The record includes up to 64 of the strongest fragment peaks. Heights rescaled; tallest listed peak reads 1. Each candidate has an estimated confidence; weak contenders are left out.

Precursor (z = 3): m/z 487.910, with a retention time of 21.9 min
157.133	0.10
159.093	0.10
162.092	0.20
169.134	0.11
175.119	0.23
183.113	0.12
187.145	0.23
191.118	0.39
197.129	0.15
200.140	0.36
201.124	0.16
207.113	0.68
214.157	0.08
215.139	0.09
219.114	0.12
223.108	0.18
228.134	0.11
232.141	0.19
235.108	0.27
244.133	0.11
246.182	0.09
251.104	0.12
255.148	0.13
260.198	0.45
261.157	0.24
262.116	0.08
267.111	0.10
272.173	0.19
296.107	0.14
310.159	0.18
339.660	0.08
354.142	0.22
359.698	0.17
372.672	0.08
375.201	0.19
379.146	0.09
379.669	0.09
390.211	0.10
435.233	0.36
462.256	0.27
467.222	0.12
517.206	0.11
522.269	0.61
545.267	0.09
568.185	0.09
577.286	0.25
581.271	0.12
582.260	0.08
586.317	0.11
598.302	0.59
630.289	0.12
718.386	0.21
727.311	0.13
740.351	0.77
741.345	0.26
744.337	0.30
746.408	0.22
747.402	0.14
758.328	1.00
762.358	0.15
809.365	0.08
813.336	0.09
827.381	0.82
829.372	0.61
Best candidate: YSEHINPVFNNK
How sure: high
Other possibilities: none in contention
PTMs: none | Formula: C66H96N18O20 | Theoretical neutral mass: 1460.7048 Da | Bond coverage: 7 of 11 | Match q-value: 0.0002 | Precursor neutral mass: 1460.708 Da
Labelled peaks:
157.133	0.10 "none"
159.093	0.10 "none"
162.092	0.20 "none"
169.134	0.11 "none"
175.119	0.23 "none"
183.113	0.12 "none"
187.145	0.23 "none"
191.118	0.39 "none"
197.129	0.15 "none"
200.140	0.36 "none"
201.124	0.16 "none"
207.113	0.68 "none"
214.157	0.08 "none"
215.139	0.09 "none"
219.114	0.12 "none"
223.108	0.18 "a2"
228.134	0.11 "none"
232.141	0.19 "none"
235.108	0.27 "none"
244.133	0.11 "y2-NH3"
246.182	0.09 "none"
251.104	0.12 "b2"
255.148	0.13 "none"
260.198	0.45 "none"
261.157	0.24 "y2"
262.116	0.08 "none"
267.111	0.10 "none"
272.173	0.19 "none"
296.107	0.14 "none"
310.159	0.18 "none"
339.660	0.08 "none"
354.142	0.22 "none"
359.698	0.17 "y6²⁺"
372.672	0.08 "b6²⁺"
375.201	0.19 "y3"
379.146	0.09 "none"
379.669	0.09 "none"
390.211	0.10 "none"
435.233	0.36 "none"
462.256	0.27 "none"
467.222	0.12 "none"
517.206	0.11 "b4"
522.269	0.61 "y4"
545.267	0.09 "none"
568.185	0.09 "none"
577.286	0.25 "none"
581.271	0.12 "none"
582.260	0.08 "none"
586.317	0.11 "none"
598.302	0.59 "none"
630.289	0.12 "b5"
718.386	0.21 "y6"
727.311	0.13 "b6-NH3"
740.351	0.77 "none"
741.345	0.26 "none"
744.337	0.30 "b6"
746.408	0.22 "none"
747.402	0.14 "none"
758.328	1.00 "none"
762.358	0.15 "none"
809.365	0.08 "none"
813.336	0.09 "none"
827.381	0.82 "none"
829.372	0.61 "none"
Likely also present: FAC[+57.0215]YYPR (2+), giving y1 at 175.119, b2 at 219.114, y2 at 272.173, b3 at 379.146, y3 at 435.233, y4 at 598.302, y5 at 758.328, y6 at 829.372

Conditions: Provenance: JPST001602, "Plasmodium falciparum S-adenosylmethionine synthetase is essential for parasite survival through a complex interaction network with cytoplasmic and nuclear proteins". Experimental condition: organism: Plasmodium falciparum; strain: NF54; extract: streptavidin pull-down of biotinylated proteins; method: nanoLC-MS/MS Orbitrap Exploris 480 DDA positive mode. Protein cleavage by trypsin. Fragmentation technique: HCD.